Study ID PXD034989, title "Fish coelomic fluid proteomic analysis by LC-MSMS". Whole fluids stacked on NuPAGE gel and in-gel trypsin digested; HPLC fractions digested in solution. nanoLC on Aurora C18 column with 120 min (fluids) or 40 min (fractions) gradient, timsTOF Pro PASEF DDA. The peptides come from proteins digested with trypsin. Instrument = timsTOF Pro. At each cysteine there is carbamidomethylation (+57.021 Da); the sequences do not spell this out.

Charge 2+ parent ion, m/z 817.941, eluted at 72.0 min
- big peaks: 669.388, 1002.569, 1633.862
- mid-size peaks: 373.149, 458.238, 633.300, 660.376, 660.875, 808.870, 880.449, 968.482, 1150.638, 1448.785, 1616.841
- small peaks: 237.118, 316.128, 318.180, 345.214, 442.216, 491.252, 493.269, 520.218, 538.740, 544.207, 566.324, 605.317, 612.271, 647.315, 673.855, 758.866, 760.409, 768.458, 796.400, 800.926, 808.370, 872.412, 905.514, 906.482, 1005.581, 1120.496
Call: WEGIFPHVPNITPK (prob. 0.98)
Elemental formula: C79H115N19O19 | Cleavages seen: 8 of 13 | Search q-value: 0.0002 | Protein: Plasminogen (LOC113120498, A0A6P6RM09) | Protein positions: 134-147
Interpreted peaks: [(669.388, "y6"), (1002.569, "y9"), (373.149, "b3"), (1448.785, "y13"), (660.875, "y12++ iso1"), (660.376, "y12++"), (633.300, "b5"), (493.269, "y9-NH3++"), (768.458, "y7"), (345.214, "y3"), (316.128, "b2"), (905.514, "y8"), (318.180, "int GIF")]